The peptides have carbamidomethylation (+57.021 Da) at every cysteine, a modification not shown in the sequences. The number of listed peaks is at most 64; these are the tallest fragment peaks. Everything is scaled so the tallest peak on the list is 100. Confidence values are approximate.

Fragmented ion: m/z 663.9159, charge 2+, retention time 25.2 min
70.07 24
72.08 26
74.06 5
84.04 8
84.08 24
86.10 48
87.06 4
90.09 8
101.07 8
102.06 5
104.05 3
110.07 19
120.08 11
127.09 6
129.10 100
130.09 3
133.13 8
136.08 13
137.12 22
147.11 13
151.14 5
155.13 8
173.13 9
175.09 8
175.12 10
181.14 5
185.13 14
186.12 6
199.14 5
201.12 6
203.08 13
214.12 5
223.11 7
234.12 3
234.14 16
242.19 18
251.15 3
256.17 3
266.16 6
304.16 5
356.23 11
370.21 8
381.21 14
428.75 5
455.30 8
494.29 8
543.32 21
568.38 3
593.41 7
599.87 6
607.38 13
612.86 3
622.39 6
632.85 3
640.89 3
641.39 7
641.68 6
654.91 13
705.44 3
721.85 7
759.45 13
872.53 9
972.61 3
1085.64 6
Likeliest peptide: LKNVIHKIFSK
Est. probability: 0.99
PTMs: none
Elemental formula: C63H107N17O14
Matched intensity: 62%
Bond coverage: 10 of 10
Protein: Eukaryotic translation initiation factor 3 subunit B (EIF3B, P55884)
Protein positions: 203-213
Organism: Homo sapiens
Observed mass: 1325.817 Da
Stretches of unproven order: none
Labelled peaks: 147.11 [y1 +K], 234.14 [y2 +S], 381.21 [y3 +F], 494.29 [y4 +I], 622.39 [y5 +K], 759.45 [y6 +H], 872.53 [y7 +I], 1085.64 [y9 +NV], 543.32 [y9(2+)], 607.38 [y10(2+) +K], 242.19 [b2 +LK], 356.23 [b3 +N], 455.30 [b4 +V], 568.38 [b5 +I], 705.44 [b6 +H], 129.10 [y1-H2O], 130.09 [y1-NH3], 654.91 [precursor-H2O(2+)], 186.12 [int NV-CO], 214.12 [int NV], 251.15 [int IH], 266.16 [int HK], 72.08 [imm(V)], 84.08 [imm(K-NH3)], 86.10 [imm(L/I)], 87.06 [imm(N)], 110.07 [imm(H)], 120.08 [imm(F)]

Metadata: This sample is of Homo sapiens origin. Sample details: strain: U2OS; material: cells; method: SILAC labelling, Q Exactive. Proteins were digested with trypsin. The spectra were recorded with HCD fragmentation.